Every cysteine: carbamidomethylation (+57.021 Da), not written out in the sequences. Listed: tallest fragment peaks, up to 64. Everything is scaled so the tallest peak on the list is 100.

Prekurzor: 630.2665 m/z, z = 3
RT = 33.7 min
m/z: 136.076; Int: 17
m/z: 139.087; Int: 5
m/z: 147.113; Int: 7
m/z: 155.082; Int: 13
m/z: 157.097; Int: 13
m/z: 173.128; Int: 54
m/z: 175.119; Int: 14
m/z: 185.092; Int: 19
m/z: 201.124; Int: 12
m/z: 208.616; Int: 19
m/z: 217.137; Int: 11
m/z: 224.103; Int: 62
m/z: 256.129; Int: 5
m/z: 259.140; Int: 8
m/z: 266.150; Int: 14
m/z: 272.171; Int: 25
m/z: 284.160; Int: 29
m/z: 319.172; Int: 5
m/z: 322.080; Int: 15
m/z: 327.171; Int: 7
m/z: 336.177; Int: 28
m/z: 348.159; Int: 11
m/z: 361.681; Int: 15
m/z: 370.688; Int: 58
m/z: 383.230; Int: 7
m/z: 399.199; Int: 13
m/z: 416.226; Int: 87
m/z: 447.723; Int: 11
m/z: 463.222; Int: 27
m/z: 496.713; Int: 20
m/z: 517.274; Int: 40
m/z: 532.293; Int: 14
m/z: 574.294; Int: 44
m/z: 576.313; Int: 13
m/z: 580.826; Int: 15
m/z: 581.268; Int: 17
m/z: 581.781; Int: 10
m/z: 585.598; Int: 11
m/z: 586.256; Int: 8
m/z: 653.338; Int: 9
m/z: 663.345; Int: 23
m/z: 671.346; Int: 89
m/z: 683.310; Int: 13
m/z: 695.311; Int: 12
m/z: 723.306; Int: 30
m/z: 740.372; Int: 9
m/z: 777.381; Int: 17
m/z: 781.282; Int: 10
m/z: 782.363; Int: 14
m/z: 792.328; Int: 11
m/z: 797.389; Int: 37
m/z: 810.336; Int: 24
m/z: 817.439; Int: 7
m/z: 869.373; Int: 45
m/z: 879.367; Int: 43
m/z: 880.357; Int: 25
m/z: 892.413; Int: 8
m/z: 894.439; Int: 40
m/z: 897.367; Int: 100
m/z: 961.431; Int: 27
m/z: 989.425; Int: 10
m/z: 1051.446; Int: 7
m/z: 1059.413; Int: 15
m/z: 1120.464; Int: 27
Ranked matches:
1. SGDRSGYSSPGS[Phospho]PGTPGSR (very high, 99%)
Modified residues: phosphorylation on S12
Precursor mass error: +1.5 ppm
Matched intensity: 63%
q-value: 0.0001
Organism: Macaca mulatta
Stretches of unproven order: S1-Y7, P10-G11, G17-S18
Annotated peaks: 136.076 [imm Y]; 155.082 [PG internal]; 157.097 [SP-CO internal]; 175.119 [y1]; 185.092 [SP internal]; 208.616 [y4²⁺]; 256.129 [PGT internal]; 259.140 [y5²⁺]; 319.172 [y3]; 322.080 [PGS[Phospho] internal]; 327.171 [y7-H2O²⁺]; 336.177 [y7²⁺]; 370.688 [y8-H3PO4²⁺]; 399.199 [y4-NH3]; 416.226 [y4]; 447.723 [y10-H3PO4²⁺]; 496.713 [y10²⁺]; 517.274 [y5]; 574.294 [y6]; 653.338 [y7-H2O]; 671.346 [y7]; 695.311 [a7]; 723.306 [b7]; 740.372 [y8-H3PO4]; 792.328 [b8-H2O]; 797.389 [y9-H3PO4]; 810.336 [b8]; 869.373 [a9]; 879.367 [b9-H2O]; 894.439 [y10-H3PO4]; 897.367 [b9]; 1051.446 [b11]; 1120.464 [b12-H3PO4]

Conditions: Species in the dataset: Macaca mulatta and Rattus norvegicus. Conditions of this sample: material: dorsolateral prefrontal cortex; time: 7 years of age; age group: young; extract: heat-stable fraction, TiO2 phosphopeptide enrichment. Protease used: trypsin. Tandem mass spectra were obtained on Q Exactive.